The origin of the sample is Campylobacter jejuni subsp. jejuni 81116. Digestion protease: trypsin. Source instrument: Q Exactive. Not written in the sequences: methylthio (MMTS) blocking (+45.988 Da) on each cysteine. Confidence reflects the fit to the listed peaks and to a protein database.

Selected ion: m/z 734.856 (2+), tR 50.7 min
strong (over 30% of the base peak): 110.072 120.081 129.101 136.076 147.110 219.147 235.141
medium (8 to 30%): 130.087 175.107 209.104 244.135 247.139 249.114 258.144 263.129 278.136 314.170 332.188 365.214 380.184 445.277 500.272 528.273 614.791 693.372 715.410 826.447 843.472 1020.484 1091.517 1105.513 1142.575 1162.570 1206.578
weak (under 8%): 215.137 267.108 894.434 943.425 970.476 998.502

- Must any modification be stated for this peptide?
  Yes, it is modified: oxidation on M5.

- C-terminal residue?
  K, that is, lysine.

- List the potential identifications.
  VYTDM[Oxidation]QGNVLGQK (confidence 99%)

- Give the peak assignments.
  136.08 = imm Y, 129.10 = y1-H2O, 235.14 = a2, 147.11 = y1, 332.19 = y3, 130.09 = y1-NH3, 715.41 = y7, 445.28 = y4, 1142.58 = y11-CH4SO, 1206.58 = y11, 1105.51 = y10, 826.45 = y8-NH3, 258.14 = y2-NH3, 843.47 = y8